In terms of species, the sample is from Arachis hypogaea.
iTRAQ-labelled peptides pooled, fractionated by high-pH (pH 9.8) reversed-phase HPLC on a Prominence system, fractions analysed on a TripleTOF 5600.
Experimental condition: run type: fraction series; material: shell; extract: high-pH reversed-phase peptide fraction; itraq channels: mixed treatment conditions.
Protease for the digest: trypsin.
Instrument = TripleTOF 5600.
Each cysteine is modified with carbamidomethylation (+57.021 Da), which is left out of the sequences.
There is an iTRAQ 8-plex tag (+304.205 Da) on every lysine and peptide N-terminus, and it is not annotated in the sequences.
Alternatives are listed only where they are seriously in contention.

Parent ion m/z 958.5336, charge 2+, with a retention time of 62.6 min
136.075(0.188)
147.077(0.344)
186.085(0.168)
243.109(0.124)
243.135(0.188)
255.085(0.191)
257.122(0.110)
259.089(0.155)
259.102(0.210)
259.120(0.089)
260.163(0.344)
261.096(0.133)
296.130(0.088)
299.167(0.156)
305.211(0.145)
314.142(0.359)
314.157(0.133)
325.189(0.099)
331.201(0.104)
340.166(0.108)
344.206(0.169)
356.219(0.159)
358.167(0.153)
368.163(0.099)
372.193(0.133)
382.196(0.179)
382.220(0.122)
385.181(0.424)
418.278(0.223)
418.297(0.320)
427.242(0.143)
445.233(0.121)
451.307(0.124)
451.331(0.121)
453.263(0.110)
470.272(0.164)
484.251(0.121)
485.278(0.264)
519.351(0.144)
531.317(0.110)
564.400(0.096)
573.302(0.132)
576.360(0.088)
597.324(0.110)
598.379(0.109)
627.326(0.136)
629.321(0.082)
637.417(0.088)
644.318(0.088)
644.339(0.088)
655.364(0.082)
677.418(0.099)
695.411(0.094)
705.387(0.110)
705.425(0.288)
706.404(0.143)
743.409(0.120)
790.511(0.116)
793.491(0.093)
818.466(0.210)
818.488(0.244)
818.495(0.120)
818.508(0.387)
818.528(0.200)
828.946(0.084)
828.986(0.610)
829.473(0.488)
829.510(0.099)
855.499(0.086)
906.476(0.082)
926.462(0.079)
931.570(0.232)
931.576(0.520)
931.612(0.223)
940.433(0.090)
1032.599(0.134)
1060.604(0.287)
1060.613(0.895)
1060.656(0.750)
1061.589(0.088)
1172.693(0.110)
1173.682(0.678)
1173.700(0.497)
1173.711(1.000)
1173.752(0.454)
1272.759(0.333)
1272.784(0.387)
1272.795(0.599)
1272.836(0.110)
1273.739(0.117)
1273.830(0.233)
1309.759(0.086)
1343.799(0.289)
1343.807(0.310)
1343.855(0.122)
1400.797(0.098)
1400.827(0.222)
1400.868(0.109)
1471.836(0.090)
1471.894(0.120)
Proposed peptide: ITGEILEIVAGANALQ
Probability: 0.99
Alternatives: none close
PTMs: only the fixed ones; Molecular formula: C78[13C]7H146N21[15N]O27; Calculated mass: 1915.0933 Da; Bonds covered: 14 of 15; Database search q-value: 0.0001; Measured neutral mass: 1915.053 Da; Order not shown by the fragments: E4-I5
Ion assignments: b7 (1060.613); b6 (931.576); b8 (1173.700); b9 (1272.784); y1 (147.077); y2 (260.163); b1 (418.297); b10 (1343.807); b11 (1400.827); y2-NH3 (243.135); internal EIL (356.219); whole tag (305.211); b2 (519.351); y6 (573.302); internal GAN (243.109); y4 (445.233); b12 (1471.894); y8 (743.409); b5 (818.495); y3 (331.201); b3 (576.360); y7 (644.339)